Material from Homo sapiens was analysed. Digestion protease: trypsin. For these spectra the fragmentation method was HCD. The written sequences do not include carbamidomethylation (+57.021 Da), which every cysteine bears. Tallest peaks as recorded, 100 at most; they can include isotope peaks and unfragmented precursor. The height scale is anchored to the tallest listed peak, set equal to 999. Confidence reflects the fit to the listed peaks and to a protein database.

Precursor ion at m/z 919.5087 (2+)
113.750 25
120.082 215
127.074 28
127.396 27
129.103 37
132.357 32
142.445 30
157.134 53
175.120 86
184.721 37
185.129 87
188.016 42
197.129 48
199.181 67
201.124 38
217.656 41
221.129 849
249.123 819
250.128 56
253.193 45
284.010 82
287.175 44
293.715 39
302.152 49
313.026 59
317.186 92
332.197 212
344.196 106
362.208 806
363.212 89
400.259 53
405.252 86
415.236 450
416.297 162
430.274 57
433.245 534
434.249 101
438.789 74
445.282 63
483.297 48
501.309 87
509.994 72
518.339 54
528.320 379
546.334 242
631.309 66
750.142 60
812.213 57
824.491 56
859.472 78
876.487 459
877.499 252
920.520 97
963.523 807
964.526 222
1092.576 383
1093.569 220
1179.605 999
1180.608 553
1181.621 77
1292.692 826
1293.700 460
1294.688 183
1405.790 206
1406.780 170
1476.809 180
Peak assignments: 120.082 imm(F), 157.134 LA-CO internal, 175.120 y1, 185.129 LA internal, 201.124 LS internal, 221.129 a2, 249.123 b2, 250.128 b2 isotope, 332.197 FLA internal, 344.196 b3-H2O, 362.208 b3, 363.212 b3 isotope, 405.252 a4, 415.236 b4-H2O, 416.297 y3, 433.245 b4, 434.249 b4 isotope, 445.282 FLAI internal, 518.339 a5, 528.320 b5-H2O, 546.334 b5, 859.472 y7-NH3, 876.487 y7, 963.523 y8, 964.526 y8 isotope, 1092.576 y9, 1179.605 y10, 1180.608 y10 isotope, 1181.621 y10 2nd isotope, 1292.692 y11, 1293.700 y11 isotope, 1405.790 y12, 1476.809 y13
Matches:
#1 TFLAILSESPFSEKLR | 0.99
Mods: none; Theoretical neutral mass: 1836.9985 Da; Precursor mass error: +2.3 ppm; Cleavages seen: 10 of 15; Protein match: Zinc finger and SCAN domain-containing protein 20 (ZSCAN20, P17040); Protein positions: 333-348; Protein's organism: Homo sapiens